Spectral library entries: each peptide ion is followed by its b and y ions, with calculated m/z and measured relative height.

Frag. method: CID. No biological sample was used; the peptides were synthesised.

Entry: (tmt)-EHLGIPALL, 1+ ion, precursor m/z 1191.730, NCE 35
359.2128/2 b1
496.2717/10 b2
609.3558/16 b3
666.3773/45 b4
779.4613/100 b5
833.5244/6 y8
876.5141/2 b6
947.5512/12 b7
1060.6353/30 b8

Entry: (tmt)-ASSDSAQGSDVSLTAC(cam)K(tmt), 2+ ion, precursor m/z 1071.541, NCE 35
376.2757/4 y1
388.2393/6 b2
475.2714/3 b3
536.3064/10 y2
590.2983/65 b4
605.3210/7 y9 2+
607.3435/17 y3
677.3303/11 b5
708.3912/18 y4
748.3675/14 b6
821.4752/25 y5
834.4091/2 y14 2+
876.4260/25 b7
908.5073/34 y6
921.4410/4 y16 2+
933.4475/12 b8
1007.5757/100 y7
1020.4796/13 b9
1122.6027/6 y8
1135.5065/51 b10
1209.6346/7 y9
1234.5750/13 b11
1266.6561/26 y10
1321.6069/13 b12
1394.7147/6 y11
1434.6910/4 b13
1465.7518/4 y12
1535.7386/6 b14
1552.7838/37 y13
1606.7758/4 b15
1667.8108/2 y14
1754.8428/4 y15
1766.8064/2 b16
1841.8749/8 y16

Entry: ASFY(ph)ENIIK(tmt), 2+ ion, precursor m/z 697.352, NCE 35
358.7470/1 y4 2+
376.2757/52 y1
489.3598/100 y2
544.7831/1 y6 2+
549.1745/6 b4
602.4438/10 y3
618.3174/15 y7 2+
661.8334/2 y8 2+
678.2171/9 b5
716.4868/14 y4
792.2600/7 b6
845.5294/9 y5
905.3441/43 b7
1018.4282/21 b8
1088.5591/5 y6
1235.6274/2 y7

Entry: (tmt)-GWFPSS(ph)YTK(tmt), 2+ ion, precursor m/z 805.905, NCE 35
287.1917/9 b1
376.2757/26 y1
473.2710/39 b2
477.3234/13 y2
620.3394/100 b3
640.3867/52 y3
662.8124/4 y8 2+
894.4171/26 y5
991.4699/43 y6
1138.5383/13 y7
1235.5336/9 b8

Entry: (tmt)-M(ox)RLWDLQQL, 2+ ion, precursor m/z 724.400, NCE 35
260.1605/5 y2
388.2191/2 y3
416.7387/1 b4 2+
474.2522/27 b5 2+
501.3031/12 y4
530.7942/3 b6 2+
533.3067/2 b2
536.3009/2 y8 2+
594.8235/12 b7 2+
616.3301/2 y5
646.3908/6 b3
658.8528/100 b8 2+
802.4094/2 y6
832.4701/5 b4
915.4935/1 y7
947.4970/21 b5
1060.5811/5 b6
1071.5946/3 y8
1188.6396/9 b7

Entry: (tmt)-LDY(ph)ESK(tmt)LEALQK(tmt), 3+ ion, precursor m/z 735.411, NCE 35
343.2543/17 b1
344.7314/2 y4 2+
376.2757/68 y1
409.2527/2 y5 2+
458.2812/41 b2
465.7947/1 y6 2+
504.3343/33 y2
617.4184/33 y3
637.8253/19 b6 2+
644.4236/12 y7 2+
687.9397/36 y8 2+
688.4555/90 y4
694.3674/55 b7 2+
701.3109/14 b3
752.4610/7 y9 2+
758.8887/100 b8 2+
794.4072/69 b9 2+
817.4981/33 y5
830.3535/26 b4
850.9493/54 b10 2+
873.9758/54 y10 2+
914.9785/43 b11 2+
917.3855/7 b5
930.5822/30 y6
931.4893/43 y11 2+
1274.6434/1 b6

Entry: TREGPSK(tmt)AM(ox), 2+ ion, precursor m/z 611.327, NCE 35
387.1987/14 b3
493.2850/29 b7 2+
528.8036/100 b8 2+
541.2729/14 b5
594.3483/71 y3

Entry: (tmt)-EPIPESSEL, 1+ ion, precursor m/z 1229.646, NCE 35
359.2128/14 b1
435.2086/1 y4
456.2656/21 b2
569.3496/100 b3
661.3039/82 y6
666.4024/2 b4
774.3880/2 y7
795.4450/41 b5
871.4407/52 y8
882.4770/20 b6
969.5090/17 b7
1098.5516/60 b8

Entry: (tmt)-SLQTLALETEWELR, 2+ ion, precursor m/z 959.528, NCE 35
288.2030/14 y2
317.2022/16 b1
417.2456/4 y3
430.2863/21 b2
558.3448/43 b3
603.3250/49 y4
630.3351/1 y10 2+
659.3926/43 b4
732.3675/8 y5
744.8883/11 y12 2+
772.4766/56 b5
833.4152/55 y6
843.5137/100 b6
962.4578/4 y7
1075.5419/48 y8
1085.6404/55 b8
1146.5790/79 y9
1186.6881/15 b9
1259.6631/45 y10
1315.7307/37 b10
1360.7107/56 y11
1488.7693/33 y12
1501.8099/9 b11
1601.8534/25 y13
1630.8525/30 b12
1743.9366/12 b13